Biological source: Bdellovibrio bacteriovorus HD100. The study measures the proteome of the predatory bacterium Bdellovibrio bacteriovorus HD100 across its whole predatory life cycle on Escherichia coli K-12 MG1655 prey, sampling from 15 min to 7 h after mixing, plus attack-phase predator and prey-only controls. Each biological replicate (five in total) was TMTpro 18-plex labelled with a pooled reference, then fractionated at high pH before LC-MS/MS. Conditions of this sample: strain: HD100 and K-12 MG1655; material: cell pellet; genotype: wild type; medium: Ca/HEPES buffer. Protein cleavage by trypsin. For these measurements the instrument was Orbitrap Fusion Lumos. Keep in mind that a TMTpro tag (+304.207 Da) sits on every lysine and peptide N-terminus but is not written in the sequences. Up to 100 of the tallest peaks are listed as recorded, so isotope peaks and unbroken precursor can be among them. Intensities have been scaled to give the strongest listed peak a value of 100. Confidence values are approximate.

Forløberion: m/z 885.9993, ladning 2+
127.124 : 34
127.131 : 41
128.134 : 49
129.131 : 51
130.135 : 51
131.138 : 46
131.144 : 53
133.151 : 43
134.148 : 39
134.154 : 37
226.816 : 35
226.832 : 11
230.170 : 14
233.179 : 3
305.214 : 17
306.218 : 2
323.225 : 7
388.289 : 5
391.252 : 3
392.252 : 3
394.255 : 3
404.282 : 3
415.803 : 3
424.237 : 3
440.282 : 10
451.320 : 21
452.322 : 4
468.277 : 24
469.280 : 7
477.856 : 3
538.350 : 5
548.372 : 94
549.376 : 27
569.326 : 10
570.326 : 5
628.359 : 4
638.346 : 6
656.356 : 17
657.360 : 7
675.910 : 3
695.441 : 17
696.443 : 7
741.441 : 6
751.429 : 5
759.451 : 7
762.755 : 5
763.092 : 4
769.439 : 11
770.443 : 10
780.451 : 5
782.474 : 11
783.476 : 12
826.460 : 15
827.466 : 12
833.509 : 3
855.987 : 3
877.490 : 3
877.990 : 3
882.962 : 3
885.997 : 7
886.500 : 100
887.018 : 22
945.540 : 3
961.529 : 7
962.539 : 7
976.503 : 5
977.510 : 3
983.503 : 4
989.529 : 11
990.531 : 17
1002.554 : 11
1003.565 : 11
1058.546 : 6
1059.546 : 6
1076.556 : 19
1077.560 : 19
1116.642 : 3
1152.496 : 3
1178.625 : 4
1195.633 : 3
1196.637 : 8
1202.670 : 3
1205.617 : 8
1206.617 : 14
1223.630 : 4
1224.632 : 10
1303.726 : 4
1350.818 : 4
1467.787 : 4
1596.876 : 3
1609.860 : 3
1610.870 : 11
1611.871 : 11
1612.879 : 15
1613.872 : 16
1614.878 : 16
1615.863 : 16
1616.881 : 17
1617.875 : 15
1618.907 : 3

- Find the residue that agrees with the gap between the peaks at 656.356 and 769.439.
  The difference is 113.083, which corresponds to leucine or isoleucine (L/I), residue mass 113.084.

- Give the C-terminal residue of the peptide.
  It is lysine (K).

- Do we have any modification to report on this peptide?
  No.

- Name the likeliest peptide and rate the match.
  YTSLGYSFPK
Est. probability: 0.99
Next best: none

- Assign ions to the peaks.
  - 127.12: tag reporter
- 127.13: tag reporter
- 128.13: tag reporter
- 129.13: tag reporter
- 130.14: tag reporter
- 131.14: tag reporter
- 131.14: tag reporter
- 133.15: tag reporter
- 134.15: tag reporter
- 134.15: tag reporter
- 305.21: cleaved tag
- 306.22: cleaved tag isotope
- 440.28: a1
- 451.32: y1
- 452.32: y1 isotope
- 468.28: b1
- 469.28: b1 isotope
- 548.37: y2
- 549.38: y2 isotope
- 569.33: b2
- 570.33: b2 isotope
- 628.36: a3
- 638.35: b3-H2O
- 656.36: b3
- 657.36: b3 isotope
- 695.44: y3
- 696.44: y3 isotope
- 741.44: a4
- 751.43: b4-H2O
- 769.44: b4
- 770.44: b4 isotope
- 782.47: y4
- 826.46: b5
- 827.47: b5 isotope
- 877.49: prec-NH3(2+)
- 877.99: prec-NH3(2+) isotope
- 886.00: prec(2+)
- 945.54: y5
- 961.53: a6
- 962.54: a6 isotope
- 989.53: b6
- 1002.55: y6
- 1003.57: y6 isotope
- 1058.55: b7-H2O
- 1059.55: b7-H2O isotope
- 1076.56: b7
- 1077.56: b7 isotope
- 1195.63: a8
- 1202.67: y8
- 1205.62: b8-H2O
- 1223.63: b8
- 1303.73: y9